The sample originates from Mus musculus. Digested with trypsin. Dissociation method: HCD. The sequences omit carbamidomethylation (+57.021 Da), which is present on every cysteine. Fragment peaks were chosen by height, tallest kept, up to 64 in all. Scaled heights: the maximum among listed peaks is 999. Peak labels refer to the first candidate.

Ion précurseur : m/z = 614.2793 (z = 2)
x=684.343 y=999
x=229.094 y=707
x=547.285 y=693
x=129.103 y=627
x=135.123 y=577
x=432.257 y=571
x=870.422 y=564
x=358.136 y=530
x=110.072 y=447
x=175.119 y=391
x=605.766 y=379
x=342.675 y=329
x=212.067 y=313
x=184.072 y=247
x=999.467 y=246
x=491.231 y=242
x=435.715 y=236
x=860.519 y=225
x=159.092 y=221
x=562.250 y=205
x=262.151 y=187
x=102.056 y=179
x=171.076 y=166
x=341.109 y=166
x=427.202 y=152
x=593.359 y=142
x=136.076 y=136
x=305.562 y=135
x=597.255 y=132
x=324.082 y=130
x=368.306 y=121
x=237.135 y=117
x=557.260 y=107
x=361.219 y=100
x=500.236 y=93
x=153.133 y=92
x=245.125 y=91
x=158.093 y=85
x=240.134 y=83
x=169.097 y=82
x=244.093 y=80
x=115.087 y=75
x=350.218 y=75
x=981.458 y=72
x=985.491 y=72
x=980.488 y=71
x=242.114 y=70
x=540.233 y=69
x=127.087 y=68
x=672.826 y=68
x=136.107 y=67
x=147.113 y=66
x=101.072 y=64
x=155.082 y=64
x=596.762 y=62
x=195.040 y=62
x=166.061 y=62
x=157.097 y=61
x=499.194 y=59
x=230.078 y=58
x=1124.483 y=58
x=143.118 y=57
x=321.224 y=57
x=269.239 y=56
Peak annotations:
  102.056 Imm-E
  110.072 Imm-H
  158.093 y1-NH3
  159.092 Imm-W
  175.119 y1
  212.067 b2-NH3
  229.094 b2
  244.093 internal NE
  245.125 y2-NH3
  262.151 y2
  341.109 b3-NH3
  342.675 y6^2
  358.136 b3
  361.219 y3
  427.202 y7-NH3^2
  432.257 y4
  435.715 y7^2
  491.231 y8-H2O^2
  500.236 y8^2
  547.285 y5
  557.260 y9^2
  605.766 precursor-NH3^2
  684.343 y6
  870.422 y7
  981.458 y8-H2O
  999.467 y8
Sequence: NNEWHDAVSR (99%)
Formula: C51H74N18O18
Theoretical neutral mass: 1226.5428 Da
Error: +1.0 ppm
Bond coverage: 9 of 9
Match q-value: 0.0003
Source protein: Aldehyde dehydrogenase, mitochondrial (Aldh2, P47738)
Organism: Mus musculus
Cleavage: one end was not made by the enzyme